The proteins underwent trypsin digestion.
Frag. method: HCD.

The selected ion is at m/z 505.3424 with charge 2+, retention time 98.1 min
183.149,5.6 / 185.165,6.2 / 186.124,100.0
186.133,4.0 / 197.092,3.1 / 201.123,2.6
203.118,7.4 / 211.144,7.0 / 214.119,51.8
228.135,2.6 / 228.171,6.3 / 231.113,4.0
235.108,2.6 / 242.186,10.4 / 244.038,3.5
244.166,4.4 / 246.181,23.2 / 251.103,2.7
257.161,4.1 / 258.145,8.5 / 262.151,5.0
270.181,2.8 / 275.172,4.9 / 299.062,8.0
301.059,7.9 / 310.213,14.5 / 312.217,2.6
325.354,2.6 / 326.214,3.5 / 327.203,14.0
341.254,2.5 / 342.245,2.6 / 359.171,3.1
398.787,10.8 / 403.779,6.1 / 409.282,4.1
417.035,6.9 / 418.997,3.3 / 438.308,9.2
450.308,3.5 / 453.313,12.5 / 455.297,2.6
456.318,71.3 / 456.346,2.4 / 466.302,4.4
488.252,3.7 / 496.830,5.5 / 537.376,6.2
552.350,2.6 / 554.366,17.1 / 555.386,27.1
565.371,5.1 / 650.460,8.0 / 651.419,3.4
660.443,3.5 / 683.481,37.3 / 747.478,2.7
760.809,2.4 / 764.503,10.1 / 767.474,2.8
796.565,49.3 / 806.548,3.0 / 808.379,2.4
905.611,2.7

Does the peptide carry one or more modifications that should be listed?
No modification to report.

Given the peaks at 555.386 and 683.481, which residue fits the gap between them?
Spacing 128.095 -> lysine (K), residue mass 128.095.

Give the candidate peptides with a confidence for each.
NVIKVPIVK (0.99)

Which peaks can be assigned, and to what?
- y2, 246.181
- y4, 456.318
- y5, 555.386
- y6, 683.481
- y6^2, 342.245
- y7, 796.565
- y7^2, 398.787
- b2, 214.119
- b3, 327.203
- b4, 455.297
- b5, 554.366
- b6, 651.419
- b6^2, 326.214
- b7, 764.503
- y2-18, 228.171
- y3-18, 341.254
- y4-18, 438.308
- b2-17, 197.092
- b7-17, 747.478
- a2, 186.124
- p-17^2, 496.830
- internal PI-28, 183.149
- internal PI, 211.144
- internal IK, 242.186
- internal VPI, 310.213
- internal VPIV, 409.282

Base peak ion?
That peak, m/z 186.124, is a2: the first 2 residues (NV), charge 1+, minus CO.